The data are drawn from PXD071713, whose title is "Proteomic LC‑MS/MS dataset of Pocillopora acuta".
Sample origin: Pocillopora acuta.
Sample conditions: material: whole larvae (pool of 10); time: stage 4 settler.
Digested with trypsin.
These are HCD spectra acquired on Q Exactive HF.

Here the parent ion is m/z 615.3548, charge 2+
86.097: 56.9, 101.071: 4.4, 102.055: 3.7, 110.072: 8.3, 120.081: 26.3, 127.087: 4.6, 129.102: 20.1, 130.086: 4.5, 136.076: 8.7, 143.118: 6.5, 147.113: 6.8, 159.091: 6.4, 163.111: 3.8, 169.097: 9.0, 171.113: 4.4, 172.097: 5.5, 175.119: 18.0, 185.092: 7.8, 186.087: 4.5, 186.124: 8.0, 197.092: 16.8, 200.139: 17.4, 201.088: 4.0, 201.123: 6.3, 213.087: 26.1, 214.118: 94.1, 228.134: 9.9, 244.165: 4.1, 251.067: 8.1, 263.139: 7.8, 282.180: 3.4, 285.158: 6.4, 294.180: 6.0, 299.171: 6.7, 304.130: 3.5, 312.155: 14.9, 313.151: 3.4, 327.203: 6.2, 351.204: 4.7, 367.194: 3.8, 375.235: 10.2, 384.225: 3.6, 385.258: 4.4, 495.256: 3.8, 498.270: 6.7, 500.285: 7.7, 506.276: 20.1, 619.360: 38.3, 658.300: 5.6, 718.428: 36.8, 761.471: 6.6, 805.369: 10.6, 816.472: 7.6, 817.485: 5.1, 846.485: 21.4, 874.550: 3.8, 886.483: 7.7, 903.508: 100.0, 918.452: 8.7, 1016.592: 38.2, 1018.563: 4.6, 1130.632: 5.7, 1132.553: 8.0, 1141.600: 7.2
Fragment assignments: [(175.12, "y1 +R"), (375.24, "y3 +SL"), (506.28, "y4 +M"), (619.36, "y5 +I"), (718.43, "y6 +V"), (846.49, "y7 +Q"), (903.51, "y8 +G"), (1016.59, "y9 +I"), (1130.63, "y10 +N"), (214.12, "b2 +VN"), (327.20, "b3 +I"), (384.23, "b4 +G"), (351.20, "y6-NH3 2+"), (886.48, "y8-NH3"), (500.29, "y9-NH3 2+"), (197.09, "b2-NH3"), (367.19, "b4-NH3"), (495.26, "b5-NH3"), (186.12, "a2"), (143.12, "internal-IG-CO"), (171.11, "internal-IG"), (186.09, "internal-GQ"), (200.14, "internal-NI-CO"), (201.12, "internal-SL"), (228.13, "internal-NI"), (285.16, "internal-NIG"), (299.17, "internal-IGQ"), (86.10, "Imm-L/I"), (101.07, "Imm-Q")]
First choice: VNIGQVIMSLR (high)
Modified residues: none | Elemental formula: C53H96N16O15S | Mass error: -0.9 ppm | Bonds covered: 9 of 10 | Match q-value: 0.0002